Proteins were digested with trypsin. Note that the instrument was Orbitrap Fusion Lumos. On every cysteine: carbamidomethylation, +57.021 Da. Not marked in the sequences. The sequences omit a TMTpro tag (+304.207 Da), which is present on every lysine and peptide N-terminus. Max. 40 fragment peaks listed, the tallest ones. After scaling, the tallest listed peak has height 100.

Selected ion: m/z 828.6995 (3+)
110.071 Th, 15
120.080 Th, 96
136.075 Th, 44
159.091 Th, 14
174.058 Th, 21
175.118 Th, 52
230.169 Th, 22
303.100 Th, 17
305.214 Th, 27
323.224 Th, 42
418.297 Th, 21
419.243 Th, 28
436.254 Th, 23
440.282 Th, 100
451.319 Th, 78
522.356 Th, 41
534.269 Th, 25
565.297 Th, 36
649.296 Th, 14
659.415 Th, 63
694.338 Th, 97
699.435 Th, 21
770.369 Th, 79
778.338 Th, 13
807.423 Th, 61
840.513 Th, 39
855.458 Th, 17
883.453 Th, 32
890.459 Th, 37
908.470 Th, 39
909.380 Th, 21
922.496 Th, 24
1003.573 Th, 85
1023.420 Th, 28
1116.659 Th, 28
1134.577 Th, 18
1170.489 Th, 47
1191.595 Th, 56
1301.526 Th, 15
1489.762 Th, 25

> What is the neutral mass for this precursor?
It is 2483.077 Da, since (m/z − 1.00728) × 3 gives that value.

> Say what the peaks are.
175.118 (y1), 419.243 (y3), 534.269 (y4), 649.296 (y5), 778.338 (y6), 909.380 (y7), 1023.420 (y8), 1170.489 (y9), 1301.526 (y10), 436.254 (b1), 565.297 (b2), 694.338 (b3), 807.423 (b4), 908.470 (b5), 890.459 (b5-H2O), 120.080 (imm F), 305.214 (tag ion)

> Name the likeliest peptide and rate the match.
{"MEELTM(+15.99)QMFNMEDDMLR": "90%", "MEELTMQM(+15.99)FNMEDDMLR": "5%"}

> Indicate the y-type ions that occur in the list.
y1, y3, y4, y5, y6, y7, y8, y9 and y10.

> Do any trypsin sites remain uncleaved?
Count: 0.